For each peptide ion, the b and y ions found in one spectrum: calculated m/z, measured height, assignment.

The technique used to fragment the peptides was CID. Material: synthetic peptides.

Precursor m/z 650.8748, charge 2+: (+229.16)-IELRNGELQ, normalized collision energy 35
[260.160,8%] = y2
[343.254,15%] = b1
[358.688,2%] = y6^2
[371.245,7%] = b4^2
[389.203,2%] = y3
[415.230,3%] = y7^2
[428.266,6%] = b5^2
[446.225,1%] = y4
[456.777,8%] = b6^2
[472.297,37%] = b2
[479.751,2%] = y8^2
[521.298,100%] = b7^2
[560.267,9%] = y5
[577.840,87%] = b8^2
[585.381,18%] = b3
[716.369,6%] = y6
[741.482,4%] = b4
[829.453,34%] = y7
[855.525,3%] = b5
[912.546,1%] = b6
[958.495,26%] = y8
[1041.589,9%] = b7
[1154.673,12%] = b8

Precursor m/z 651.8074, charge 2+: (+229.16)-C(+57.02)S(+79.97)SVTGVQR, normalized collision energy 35
[230.137,10%] = y4^2
[303.178,7%] = y2
[330.195,1%] = y6^2
[373.711,1%] = y7^2
[390.201,16%] = b1
[402.246,9%] = y3
[457.211,1%] = y8^2
[459.267,100%] = y4
[557.199,76%] = b2
[560.315,36%] = y5
[644.231,2%] = b3
[659.383,10%] = y6
[743.300,15%] = b4
[746.416,92%] = y7
[844.347,2%] = b5
[901.369,8%] = b6
[913.414,5%] = y8
[1000.437,14%] = b7
[1128.496,16%] = b8

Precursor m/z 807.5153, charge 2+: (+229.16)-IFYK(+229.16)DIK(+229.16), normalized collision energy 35
[343.254,11%] = b1
[376.276,27%] = y1
[481.326,2%] = y4^2
[489.360,84%] = y2
[490.323,19%] = b2
[562.858,5%] = y5^2
[563.339,32%] = b5^2
[604.387,10%] = y3
[619.881,5%] = b6^2
[636.392,43%] = y6^2
[653.386,6%] = b3
[961.645,9%] = y4
[1010.644,8%] = b4
[1124.708,20%] = y5
[1125.671,100%] = b5
[1238.755,11%] = b6
[1271.776,30%] = y6

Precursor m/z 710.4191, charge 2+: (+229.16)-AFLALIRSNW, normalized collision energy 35
[301.207,40%] = b1
[319.140,2%] = y2
[406.172,2%] = y3
[430.243,2%] = y7^2
[448.276,59%] = b2
[486.785,2%] = y8^2
[507.837,63%] = b7^2
[551.353,19%] = b8^2
[560.319,25%] = y9^2
[561.360,69%] = b3
[562.273,38%] = y4
[608.374,56%] = b9^2
[632.397,82%] = b4
[675.357,27%] = y5
[745.481,93%] = b5
[788.441,36%] = y6
[858.565,51%] = b6
[859.478,100%] = y7
[972.562,60%] = y8
[1014.666,3%] = b7
[1101.698,4%] = b8
[1119.631,74%] = y9
[1215.741,4%] = b9

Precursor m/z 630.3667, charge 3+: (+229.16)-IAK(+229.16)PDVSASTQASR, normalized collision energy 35
[343.254,4%] = b1
[386.278,10%] = b3^2
[414.291,4%] = b2
[492.318,100%] = b5^2
[541.852,3%] = b6^2
[562.294,1%] = y5
[585.368,5%] = b7^2
[620.887,4%] = b8^2
[649.326,2%] = y6
[664.403,3%] = b9^2
[714.927,1%] = b10^2
[720.363,2%] = y7
[738.404,3%] = y12^2
[771.549,1%] = b3
[773.923,10%] = y13^2
[778.956,3%] = b11^2
[807.396,4%] = y8
[814.475,4%] = b12^2
[857.991,5%] = b13^2
[868.602,15%] = b4
[906.464,34%] = y9
[1118.544,6%] = y11

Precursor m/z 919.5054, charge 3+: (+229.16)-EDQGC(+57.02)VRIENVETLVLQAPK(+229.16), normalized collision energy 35
[359.213,4%] = b1
[376.276,25%] = y1
[473.328,71%] = y2
[474.240,38%] = b2
[537.764,2%] = b7^2
[544.366,23%] = y3
[594.306,2%] = b8^2
[602.298,6%] = b3
[614.379,2%] = y9^2
[658.827,17%] = b9^2
[659.320,8%] = b4
[672.424,19%] = y4
[715.848,10%] = b10^2
[720.935,2%] = y11^2
[765.383,12%] = b11^2
[785.508,31%] = y5
[819.350,10%] = b5
[829.904,42%] = b12^2
[841.998,6%] = y13^2
[880.428,40%] = b13^2
[884.577,25%] = y6
[936.970,62%] = b14^2
[969.583,4%] = y15^2
[986.504,100%] = b15^2
[997.661,6%] = y7
[1043.046,71%] = b16^2
[1049.598,4%] = y16^2
[1074.520,2%] = b7
[1078.109,4%] = y17^2
[1098.708,17%] = y8
[1107.075,83%] = b17^2
[1142.138,67%] = y18^2
[1187.604,4%] = b8
[1191.120,12%] = b19^2
[1199.652,8%] = y19^2
[1227.751,4%] = y9
[1316.647,2%] = b9
[1440.862,4%] = y11
[1682.989,4%] = y13

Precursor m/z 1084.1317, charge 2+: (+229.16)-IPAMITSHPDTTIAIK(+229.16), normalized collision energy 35
[343.254,16%] = b1
[376.276,15%] = y1
[489.360,12%] = y2
[511.344,5%] = b3
[560.397,17%] = y3
[589.334,2%] = b9^2
[642.385,13%] = b4
[656.377,2%] = y10^2
[673.481,7%] = y4
[706.901,1%] = y11^2
[747.895,2%] = b12^2
[755.469,16%] = b5
[774.529,5%] = y5
[804.437,3%] = b13^2
[828.963,2%] = y13^2
[839.955,11%] = b14^2
[856.516,15%] = b6
[875.576,29%] = y6
[896.497,5%] = b15^2
[913.008,100%] = y15^2
[943.548,16%] = b7
[990.603,5%] = y7
[1087.656,26%] = y8
[1224.715,16%] = y9
[1292.687,13%] = b10
[1311.747,13%] = y10
[1393.735,2%] = b11
[1412.795,18%] = y11
[1525.879,7%] = y12
[1607.866,6%] = b13
[1656.919,3%] = y13
[1678.904,6%] = b14
[1791.988,7%] = b15
[1825.009,29%] = y15

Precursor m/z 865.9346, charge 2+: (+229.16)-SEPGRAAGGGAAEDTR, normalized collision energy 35
[276.167,41%] = y2
[317.202,5%] = b1
[391.194,4%] = y3
[446.245,12%] = b2
[535.283,2%] = b10^2
[570.802,2%] = b11^2
[591.273,2%] = y5
[600.319,2%] = b4
[643.316,46%] = y14^2
[670.841,7%] = b13^2
[707.837,4%] = y15^2
[719.332,8%] = y7
[728.355,13%] = b14^2
[756.420,14%] = b5
[776.353,8%] = y8
[778.879,12%] = b15^2
[827.457,9%] = b6
[833.375,54%] = y9
[904.412,5%] = y10
[955.516,1%] = b8
[975.449,6%] = y11
[1012.537,2%] = b9
[1211.633,1%] = b12
[1285.624,7%] = y14
[1340.676,8%] = b13
[1455.703,100%] = b14